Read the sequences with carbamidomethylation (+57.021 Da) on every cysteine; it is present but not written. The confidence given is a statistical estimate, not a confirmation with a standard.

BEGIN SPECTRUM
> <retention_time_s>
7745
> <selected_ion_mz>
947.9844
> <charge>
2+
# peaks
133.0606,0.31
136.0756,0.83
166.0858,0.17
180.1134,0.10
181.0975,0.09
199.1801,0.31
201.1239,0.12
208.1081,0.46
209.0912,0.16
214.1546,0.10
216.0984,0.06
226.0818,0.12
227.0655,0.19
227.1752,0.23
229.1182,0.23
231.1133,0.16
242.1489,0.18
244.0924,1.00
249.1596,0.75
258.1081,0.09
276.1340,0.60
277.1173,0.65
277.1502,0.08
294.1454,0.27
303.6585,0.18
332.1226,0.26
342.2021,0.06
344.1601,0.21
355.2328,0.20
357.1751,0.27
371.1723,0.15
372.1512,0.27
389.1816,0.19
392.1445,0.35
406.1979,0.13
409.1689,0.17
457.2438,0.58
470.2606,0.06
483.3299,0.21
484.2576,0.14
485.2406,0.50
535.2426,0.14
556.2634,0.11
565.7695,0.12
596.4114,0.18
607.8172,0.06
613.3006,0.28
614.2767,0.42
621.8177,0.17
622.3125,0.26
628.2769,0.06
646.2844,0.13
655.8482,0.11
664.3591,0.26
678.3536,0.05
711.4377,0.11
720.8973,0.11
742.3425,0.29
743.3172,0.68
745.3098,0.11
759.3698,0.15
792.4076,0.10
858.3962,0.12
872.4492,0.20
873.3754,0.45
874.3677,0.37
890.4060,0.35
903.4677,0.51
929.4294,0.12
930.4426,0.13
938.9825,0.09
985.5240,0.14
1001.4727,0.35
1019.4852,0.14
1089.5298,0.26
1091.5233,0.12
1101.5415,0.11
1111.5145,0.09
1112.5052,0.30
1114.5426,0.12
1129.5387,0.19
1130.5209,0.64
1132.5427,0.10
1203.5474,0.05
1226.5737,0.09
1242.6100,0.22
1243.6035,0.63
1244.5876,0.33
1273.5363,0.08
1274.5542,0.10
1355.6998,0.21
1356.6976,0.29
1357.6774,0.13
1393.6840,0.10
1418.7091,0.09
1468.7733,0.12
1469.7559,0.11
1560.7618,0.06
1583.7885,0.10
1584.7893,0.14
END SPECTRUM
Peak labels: y1 at 166.09; y2 at 294.15; y3 at 409.17; y11 at 1393.68; b3 at 389.18; b8 at 1019.49; y2-H2O at 276.13; y2-NH3 at 277.12; y3-NH3 at 392.14; b2-H2O at 208.11; b2-NH3 at 209.09; b3-H2O at 371.17; b3-NH3 at 372.15; b4-H2O at 484.26; b4-NH3 at 485.24; b5-H2O at 613.30; b5-NH3 at 614.28; b6-H2O at 742.34; b6-NH3 at 743.32; b7-H2O at 873.38; b7-NH3 at 874.37; b8-H2O at 1001.47; b9-H2O at 1129.54; b9-NH3 at 1130.52; b9-NH3^2 at 565.77; b10-H2O at 1242.61; b10-NH3 at 1243.60; b10-H2O^2 at 621.82; b10-NH3^2 at 622.31; b11-H2O at 1355.70; b11-NH3 at 1356.70; b11-H2O^2 at 678.35; b12-H2O at 1468.77; b12-NH3 at 1469.76; b13-H2O at 1583.79; b13-NH3 at 1584.79; b13-H2O^2 at 792.41; parent-H2O^2 at 938.98; internal-LL-CO at 199.18; internal-ID-CO at 201.12; internal-QL-CO at 214.15; internal-DQ-CO at 216.10; internal-LL at 227.18; internal-ID at 229.12; internal-QL at 242.15; internal-DQ at 244.09; internal-LID at 342.20; internal-QLL at 355.23; internal-IDQ at 357.18; internal-YIE at 406.20; internal-LIDQ at 470.26; internal-KQLL at 483.33; internal-YIEE at 535.24; imm. Y at 136.08
Call: QPYIEEMKQLLIDQF (0.90)
Calculated mass: 1893.9546 Da
Error: -0.2 ppm
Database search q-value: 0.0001
Protein: Aldehyde-alcohol dehydrogenase (adhE, A0AAX1K2M4)
Order taken from the database: Q1-Y3, E5-K8, Q9-I12
Looks chimeric with: HCYGINLATGDAVEVGEAVGTIAAQSIGEPGTQLTMR, 4+, precursor 947.47. Ions: b6 at 745.31; b7 at 858.40; y8 at 903.47; b8 at 929.43; y10 at 1089.53

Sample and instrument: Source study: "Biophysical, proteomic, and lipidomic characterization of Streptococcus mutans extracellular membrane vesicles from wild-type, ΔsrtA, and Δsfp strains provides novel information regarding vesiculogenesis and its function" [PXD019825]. Taxon: Streptococcus mutans serotype C. The sample: material: cytoplasmic membrane; medium: Terleckyj defined medium; genotype: wild type. The digesting enzyme was trypsin. For these measurements the instrument was Q Exactive HF.